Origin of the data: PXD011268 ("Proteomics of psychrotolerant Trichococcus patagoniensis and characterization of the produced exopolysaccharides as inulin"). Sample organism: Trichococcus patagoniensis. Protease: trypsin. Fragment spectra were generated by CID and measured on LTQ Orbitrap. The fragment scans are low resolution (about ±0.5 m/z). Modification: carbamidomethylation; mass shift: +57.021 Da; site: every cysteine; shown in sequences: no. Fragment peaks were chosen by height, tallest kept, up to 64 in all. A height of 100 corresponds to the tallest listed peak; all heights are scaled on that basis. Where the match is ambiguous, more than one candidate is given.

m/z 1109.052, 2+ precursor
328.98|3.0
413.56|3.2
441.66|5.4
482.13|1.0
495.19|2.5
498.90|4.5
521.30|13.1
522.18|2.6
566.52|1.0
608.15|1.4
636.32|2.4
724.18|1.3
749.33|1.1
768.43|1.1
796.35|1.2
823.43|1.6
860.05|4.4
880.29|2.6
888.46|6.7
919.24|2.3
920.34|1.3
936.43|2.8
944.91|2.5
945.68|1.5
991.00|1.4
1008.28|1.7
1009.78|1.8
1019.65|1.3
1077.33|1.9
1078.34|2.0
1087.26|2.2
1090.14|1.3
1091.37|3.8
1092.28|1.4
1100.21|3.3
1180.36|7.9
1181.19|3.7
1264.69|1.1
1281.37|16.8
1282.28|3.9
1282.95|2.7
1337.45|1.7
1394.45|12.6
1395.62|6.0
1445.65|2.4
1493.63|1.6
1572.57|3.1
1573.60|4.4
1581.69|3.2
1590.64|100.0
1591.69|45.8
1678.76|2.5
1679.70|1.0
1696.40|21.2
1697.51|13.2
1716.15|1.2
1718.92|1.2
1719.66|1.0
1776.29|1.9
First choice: CN[Ammonia-loss]ALGKPVITATQMLDSMQR
Probability correct: 0.75
Other candidates: none
Annotated peaks: y4 = 521.30, y5 = 636.32, y7 = 880.29, y8 = 1008.28, y10 = 1180.36, y11 = 1281.37, y12 = 1394.45, y14 = 1590.64, y15++ = 860.05, y16++ = 888.46, y17++ = 944.91, b3 = 328.98, b5 = 498.90, b9 = 936.43, b15 = 1581.69, b16 = 1696.40, y14-H2O = 1572.57, y14-NH3 = 1573.60, b9-NH3 = 919.24, b16-H2O = 1678.76, y4 isotope = 522.18, b9-NH3 isotope = 920.34, y10 isotope = 1181.19, y11 isotope = 1282.28, y12 isotope = 1395.62, y14 isotope = 1591.69, b16 isotope = 1697.51